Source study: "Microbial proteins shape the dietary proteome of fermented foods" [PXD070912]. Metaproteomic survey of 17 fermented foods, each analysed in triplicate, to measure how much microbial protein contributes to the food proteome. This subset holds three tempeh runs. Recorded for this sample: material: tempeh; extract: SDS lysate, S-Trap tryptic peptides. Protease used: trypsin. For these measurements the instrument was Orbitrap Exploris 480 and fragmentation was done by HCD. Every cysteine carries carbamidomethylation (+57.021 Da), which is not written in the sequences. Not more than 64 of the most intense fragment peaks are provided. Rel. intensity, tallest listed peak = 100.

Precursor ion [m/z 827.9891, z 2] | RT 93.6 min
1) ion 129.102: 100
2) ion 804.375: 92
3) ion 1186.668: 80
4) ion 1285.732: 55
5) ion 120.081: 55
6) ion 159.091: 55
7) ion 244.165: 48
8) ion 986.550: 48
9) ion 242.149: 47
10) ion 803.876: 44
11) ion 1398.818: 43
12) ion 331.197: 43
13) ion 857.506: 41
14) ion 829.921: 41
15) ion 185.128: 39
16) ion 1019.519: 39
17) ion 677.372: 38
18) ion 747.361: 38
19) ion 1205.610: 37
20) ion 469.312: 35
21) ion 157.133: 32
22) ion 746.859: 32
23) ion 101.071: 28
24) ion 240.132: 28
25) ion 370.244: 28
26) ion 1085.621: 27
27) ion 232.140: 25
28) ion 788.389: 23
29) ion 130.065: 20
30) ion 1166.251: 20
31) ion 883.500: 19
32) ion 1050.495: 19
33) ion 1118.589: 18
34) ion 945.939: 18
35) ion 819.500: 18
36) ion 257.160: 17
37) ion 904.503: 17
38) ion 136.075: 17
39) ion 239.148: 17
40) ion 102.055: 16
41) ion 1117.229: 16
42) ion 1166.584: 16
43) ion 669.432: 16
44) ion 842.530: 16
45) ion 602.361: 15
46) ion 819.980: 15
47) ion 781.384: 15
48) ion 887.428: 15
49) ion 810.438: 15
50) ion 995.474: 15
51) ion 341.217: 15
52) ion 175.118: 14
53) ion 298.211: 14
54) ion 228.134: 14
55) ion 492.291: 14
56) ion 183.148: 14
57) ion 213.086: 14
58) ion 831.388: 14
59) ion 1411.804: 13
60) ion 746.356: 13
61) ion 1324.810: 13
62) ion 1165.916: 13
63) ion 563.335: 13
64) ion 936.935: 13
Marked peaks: y2 at 244.165, y3 at 331.197, y9 at 857.506, y10 at 986.550, y11 at 1085.621, y12 at 1186.668, y13 at 1285.732, y14 at 1398.818, b2 at 257.160, b3 at 370.244, b4 at 469.312, b6 at 669.432, b14 at 1411.804, y1-H2O at 129.102, b2-H2O at 239.148, b2-NH3 at 240.132, int GGL at 228.134, int QIV at 341.217, imm. Q at 101.071, imm. E at 102.055
Best hit: KQIVTVEGGLSVISPK (very high, 99%)
Backbone bonds with an ion: 8 of 15 | Precursor neutral mass: 1653.964 Da | Order not fixed by the main ion series: K1-Q2, G8-I13, P15-K16
Looks chimeric with: IKGTVVLMPKNELEVNPDGSAVDNLNAFLGR/4 at m/z 828.44, with y1 at 175.118, y2 at 232.140, y4 at 492.291, y6 at 677.372, y8 at 904.503, y9 at 1019.519, y10 at 1118.589